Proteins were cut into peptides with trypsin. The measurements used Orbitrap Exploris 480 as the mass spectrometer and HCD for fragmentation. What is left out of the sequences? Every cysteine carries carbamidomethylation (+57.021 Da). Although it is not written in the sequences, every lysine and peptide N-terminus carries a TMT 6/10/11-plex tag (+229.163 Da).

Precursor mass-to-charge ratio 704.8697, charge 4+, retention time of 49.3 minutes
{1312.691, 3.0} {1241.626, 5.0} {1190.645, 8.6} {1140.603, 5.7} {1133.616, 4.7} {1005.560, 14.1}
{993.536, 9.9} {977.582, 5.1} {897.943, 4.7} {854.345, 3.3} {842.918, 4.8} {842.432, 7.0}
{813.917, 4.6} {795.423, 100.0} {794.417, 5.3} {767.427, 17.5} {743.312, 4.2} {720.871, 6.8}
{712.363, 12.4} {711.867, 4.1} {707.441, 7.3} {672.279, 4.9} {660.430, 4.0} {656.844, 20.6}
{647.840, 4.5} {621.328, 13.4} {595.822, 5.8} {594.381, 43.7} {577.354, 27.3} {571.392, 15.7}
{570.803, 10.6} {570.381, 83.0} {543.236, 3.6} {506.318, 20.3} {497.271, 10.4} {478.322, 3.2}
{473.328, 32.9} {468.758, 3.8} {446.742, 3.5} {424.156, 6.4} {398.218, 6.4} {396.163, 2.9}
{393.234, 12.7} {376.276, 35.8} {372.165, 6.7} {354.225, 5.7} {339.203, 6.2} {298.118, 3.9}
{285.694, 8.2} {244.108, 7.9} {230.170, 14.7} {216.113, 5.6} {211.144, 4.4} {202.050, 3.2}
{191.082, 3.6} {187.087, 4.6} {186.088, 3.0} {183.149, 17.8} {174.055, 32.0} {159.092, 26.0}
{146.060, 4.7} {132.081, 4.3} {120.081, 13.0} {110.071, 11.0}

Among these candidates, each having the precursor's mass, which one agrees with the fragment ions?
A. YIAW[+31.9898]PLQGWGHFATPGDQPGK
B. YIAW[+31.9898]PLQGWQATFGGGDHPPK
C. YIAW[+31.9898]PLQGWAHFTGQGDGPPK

B
Matched ions (b and y): 11 for A, 24 for B and 14 for C.

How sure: 0.90
Labelled peaks:
376.276	y1+
473.328	y2+
570.381	y3+
285.694	y3++
707.441	y4+
354.225	y4++
468.758	y7++
993.536	y8+
497.271	y8++
1140.603	y9+
570.803	y9++
621.328	y10++
1312.691	y11+
656.844	y11++
720.871	y12++
813.917	y13++
842.432	y14++
393.234	b1+
506.318	b2+
577.354	b3+
795.423	b4+
1005.560	b6+
1133.616	b7+
1190.645	b8+
647.840	y11-H2O++
711.867	y12-H2O++
712.363	y12-NH3++
897.943	y15-NH3++
478.322	a2+
767.427	a4+
183.149	int(PL-CO)
186.088	int(QG)
211.144	int(PL)
216.113	int(GW-CO)
244.108	int(GW)
339.203	int(PLQ)
372.165	int(QGW)
110.071	H immonium
120.081	F immonium
159.092	W immonium
230.170	cleaved tag